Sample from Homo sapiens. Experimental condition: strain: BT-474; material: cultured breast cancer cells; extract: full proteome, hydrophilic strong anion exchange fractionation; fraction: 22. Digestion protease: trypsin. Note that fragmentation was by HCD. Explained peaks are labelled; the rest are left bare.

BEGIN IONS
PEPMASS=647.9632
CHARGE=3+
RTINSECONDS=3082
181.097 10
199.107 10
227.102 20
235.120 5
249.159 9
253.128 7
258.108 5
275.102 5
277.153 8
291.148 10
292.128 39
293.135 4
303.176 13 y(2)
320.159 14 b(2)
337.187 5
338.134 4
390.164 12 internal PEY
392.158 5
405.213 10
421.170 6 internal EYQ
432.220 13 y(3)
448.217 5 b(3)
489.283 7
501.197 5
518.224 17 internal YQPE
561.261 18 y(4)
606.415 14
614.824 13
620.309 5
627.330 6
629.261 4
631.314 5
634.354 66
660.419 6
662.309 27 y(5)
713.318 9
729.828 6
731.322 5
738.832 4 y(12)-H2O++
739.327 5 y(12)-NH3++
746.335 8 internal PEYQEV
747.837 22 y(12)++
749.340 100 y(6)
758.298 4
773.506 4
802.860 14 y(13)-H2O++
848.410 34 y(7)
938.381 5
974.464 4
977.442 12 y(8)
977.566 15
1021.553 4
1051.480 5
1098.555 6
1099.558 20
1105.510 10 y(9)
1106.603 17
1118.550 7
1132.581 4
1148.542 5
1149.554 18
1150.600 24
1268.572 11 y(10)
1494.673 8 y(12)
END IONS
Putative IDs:
* [Carbamyl]-LYQPEYQEVSTEEQR [99%]
PTMs: carbamylation on the N-terminus | Formula: C83H124N22O32 | Precursor error: -3.8 ppm | Matched intensity: 44% | Protein: Hypoxia up-regulated protein 1 (HYOU1, Q9Y4L1) | Species: Homo sapiens | Measured neutral mass: 1940.868 Da | Order taken from the database: L1-Y2, P4-E5, Q14-R15